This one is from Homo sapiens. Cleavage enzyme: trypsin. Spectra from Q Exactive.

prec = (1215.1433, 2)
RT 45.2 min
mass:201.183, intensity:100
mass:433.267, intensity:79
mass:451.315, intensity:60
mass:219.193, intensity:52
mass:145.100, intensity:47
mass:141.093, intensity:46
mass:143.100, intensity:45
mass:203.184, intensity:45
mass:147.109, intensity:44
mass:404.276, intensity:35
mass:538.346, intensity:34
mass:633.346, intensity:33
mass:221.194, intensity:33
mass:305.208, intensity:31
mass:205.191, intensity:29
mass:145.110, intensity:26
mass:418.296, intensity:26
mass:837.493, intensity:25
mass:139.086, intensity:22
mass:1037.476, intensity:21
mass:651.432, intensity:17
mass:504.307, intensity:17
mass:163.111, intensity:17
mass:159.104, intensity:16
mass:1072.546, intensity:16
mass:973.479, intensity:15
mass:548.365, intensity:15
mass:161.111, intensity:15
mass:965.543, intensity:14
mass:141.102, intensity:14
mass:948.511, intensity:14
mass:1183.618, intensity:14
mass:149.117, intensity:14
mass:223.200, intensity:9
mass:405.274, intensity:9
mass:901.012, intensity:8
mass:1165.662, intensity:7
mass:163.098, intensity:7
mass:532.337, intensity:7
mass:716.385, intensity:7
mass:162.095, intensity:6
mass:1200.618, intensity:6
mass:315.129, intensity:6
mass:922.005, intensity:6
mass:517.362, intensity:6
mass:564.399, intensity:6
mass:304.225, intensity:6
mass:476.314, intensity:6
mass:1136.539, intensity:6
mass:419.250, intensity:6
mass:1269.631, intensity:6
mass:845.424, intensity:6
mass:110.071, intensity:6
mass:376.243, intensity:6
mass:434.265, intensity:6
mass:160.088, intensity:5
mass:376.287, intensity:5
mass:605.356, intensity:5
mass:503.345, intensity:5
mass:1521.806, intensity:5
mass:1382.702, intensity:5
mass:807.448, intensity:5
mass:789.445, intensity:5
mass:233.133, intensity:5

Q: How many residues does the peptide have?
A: 17 residues long.

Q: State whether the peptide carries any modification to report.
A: Yes. Modification entry: an iTRAQ 8-plex tag on the N-terminus, oxidation on M4 and an iTRAQ 8-plex tag on K17.

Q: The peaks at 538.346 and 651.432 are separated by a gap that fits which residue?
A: Spacing 113.086 -> leucine or isoleucine (L/I), residue mass 113.084.

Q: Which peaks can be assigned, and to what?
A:
y_1 +K(itraq8): 451.315
y_2 +S: 538.346
y_3 +L: 651.432
y_5 +GE: 837.493
y_6 +Q: 965.543
y_8 +SI: 1165.662
b_1 +(itraq8)-Q: 433.267
b_2 +A: 504.307
b_3 +E: 633.346
b_7: 1037.476
b_8 +V: 1136.539
y_6-NH3: 948.511
b_4-CH4SO: 716.385
b_5-CH4SO: 845.424
b_7-CH4SO: 973.479
b_8-CH4SO: 1072.546
a_1: 405.274
a_2: 476.314
a_3: 605.356
int(QGE): 315.129
tag ion: 305.208

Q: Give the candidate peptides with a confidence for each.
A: (itraq8)-QAEM(ox)EGAVQSIQGELSK(itraq8)
P(correct): 0.99

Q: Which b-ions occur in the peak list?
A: b1, b2, b3, b7 and b8.

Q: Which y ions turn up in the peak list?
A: y1, y2, y3, y5, y6 and y8.

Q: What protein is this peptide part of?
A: Caveolae-associated protein 1 (CAVIN1, Q6NZI2), residues 79 to 95.

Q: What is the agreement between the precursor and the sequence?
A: The m/z calculates to 1215.1437, so the error is -0.4 ppm.